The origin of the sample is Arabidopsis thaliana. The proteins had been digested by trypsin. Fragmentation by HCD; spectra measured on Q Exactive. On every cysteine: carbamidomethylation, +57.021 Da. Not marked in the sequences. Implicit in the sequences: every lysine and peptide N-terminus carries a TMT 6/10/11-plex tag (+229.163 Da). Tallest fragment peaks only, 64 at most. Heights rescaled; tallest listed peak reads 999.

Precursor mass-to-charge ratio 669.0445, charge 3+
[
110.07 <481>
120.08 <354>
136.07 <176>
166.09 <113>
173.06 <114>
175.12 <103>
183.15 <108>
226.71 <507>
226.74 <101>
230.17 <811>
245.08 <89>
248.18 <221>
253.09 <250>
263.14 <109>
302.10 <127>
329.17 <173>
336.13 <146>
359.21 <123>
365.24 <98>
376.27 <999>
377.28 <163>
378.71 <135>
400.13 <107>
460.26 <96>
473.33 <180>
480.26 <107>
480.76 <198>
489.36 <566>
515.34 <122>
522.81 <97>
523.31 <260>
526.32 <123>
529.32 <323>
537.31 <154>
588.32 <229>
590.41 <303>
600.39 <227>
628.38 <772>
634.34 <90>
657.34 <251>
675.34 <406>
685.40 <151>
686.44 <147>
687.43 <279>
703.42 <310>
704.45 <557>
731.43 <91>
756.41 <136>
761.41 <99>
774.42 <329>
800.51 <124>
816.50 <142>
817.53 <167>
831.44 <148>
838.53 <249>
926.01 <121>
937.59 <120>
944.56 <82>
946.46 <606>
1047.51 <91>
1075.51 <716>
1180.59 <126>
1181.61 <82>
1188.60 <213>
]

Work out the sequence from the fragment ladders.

The precursor is at m/z 669.0445, its charge is 3+, and its neutral mass is 2004.112 Da.

y-ion ladder, read starting at the C-terminus, from H2O plus a proton (19.018):
y1 376.27: +357.25 = K(+229.16)
y2 489.36: +113.09 = L/I
y3 590.41: +101.05 = T
y4 704.45: +114.04 = N
y5 817.53: +113.08 = L/I
Taking the last y ion from MH+ leaves 1187.59 = a gap that this step does not resolve

Starting from a proton (1.007), the b series reads from the N-terminus:
b1 359.21: +358.20 = E with the terminal +229.16
b2 460.26: +101.05 = T
b3 588.32: +128.06 = Q
b4 675.34: +87.02 = S
b5 774.42: +99.08 = V
b6 831.44: +57.02 = G
b7 946.46: +115.02 = D
b8 1075.51: +129.05 = E
b9 1188.60: +113.09 = L/I

Spectrum assigned to ETQSVGDELLNTLK (calc. 2004.114 Da). Note that the steps do not separate L from I.

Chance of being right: 0.99
Assigned peaks: {"y1 +K": 376.27, "y2 +L": 489.36, "y3 +T": 590.41, "y4 +N": 704.45, "y5 +L": 817.53, "b1 +E": 359.21, "b2 +T": 460.26, "b3 +Q": 588.32, "b4 +S": 675.34, "b5 +V": 774.42, "b6 +G": 831.44, "b7 +D": 946.46, "b8 +E": 1075.51, "b9 +L": 1188.60, "y4-H2O": 686.44, "y4-NH3": 687.43, "y5-NH3": 800.51, "b4-H2O": 657.34, "b5-H2O": 756.41, "a8": 1047.51, "GD internal": 173.06, "DE internal": 245.08, "GDE internal": 302.10, "cleaved tag": 230.17, "y1 M+1": 377.28}